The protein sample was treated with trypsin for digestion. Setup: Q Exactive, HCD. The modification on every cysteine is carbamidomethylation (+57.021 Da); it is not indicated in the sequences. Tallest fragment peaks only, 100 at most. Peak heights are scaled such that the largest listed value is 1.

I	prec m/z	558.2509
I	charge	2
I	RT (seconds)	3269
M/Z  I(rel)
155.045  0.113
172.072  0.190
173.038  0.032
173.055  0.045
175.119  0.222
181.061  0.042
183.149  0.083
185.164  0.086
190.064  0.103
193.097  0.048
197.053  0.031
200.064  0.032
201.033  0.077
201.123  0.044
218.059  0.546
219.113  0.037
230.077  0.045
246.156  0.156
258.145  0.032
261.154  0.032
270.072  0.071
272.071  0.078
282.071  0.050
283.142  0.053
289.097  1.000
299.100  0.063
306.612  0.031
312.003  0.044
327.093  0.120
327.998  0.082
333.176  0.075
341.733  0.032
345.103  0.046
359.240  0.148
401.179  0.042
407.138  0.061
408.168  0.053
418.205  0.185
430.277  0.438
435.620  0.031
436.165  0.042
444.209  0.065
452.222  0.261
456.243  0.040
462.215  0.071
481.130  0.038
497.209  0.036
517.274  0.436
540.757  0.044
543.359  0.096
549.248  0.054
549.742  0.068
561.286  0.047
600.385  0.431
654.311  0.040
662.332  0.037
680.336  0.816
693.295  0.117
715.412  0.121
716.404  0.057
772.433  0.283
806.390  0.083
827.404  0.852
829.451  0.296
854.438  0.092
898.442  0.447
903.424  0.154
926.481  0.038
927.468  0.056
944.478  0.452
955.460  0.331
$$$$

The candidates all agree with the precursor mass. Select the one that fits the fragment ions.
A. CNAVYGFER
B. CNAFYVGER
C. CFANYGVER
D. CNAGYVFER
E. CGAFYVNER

Answer: E
The number of matched b and y ions is 2 for A, 2 for B, 2 for C, 2 for D and 10 for E.

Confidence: 0.99
What each peak is:
| m/z | ion |
|---|---|
| 175.119 | y1 |
| 190.064 | a2 |
| 218.059 | b2 |
| 219.113 | internal AF |
| 289.097 | b3 |
| 401.179 | y3-NH3 |
| 408.168 | a4 |
| 418.205 | y3 |
| 436.165 | b4 |
| 517.274 | y4 |
| 549.248 | precursor-H2O^2 |
| 549.742 | precursor-NH3^2 |
| 662.332 | y5-H2O |
| 680.336 | y5 |
| 827.404 | y6 |
| 898.442 | y7 |
| 955.460 | y8 |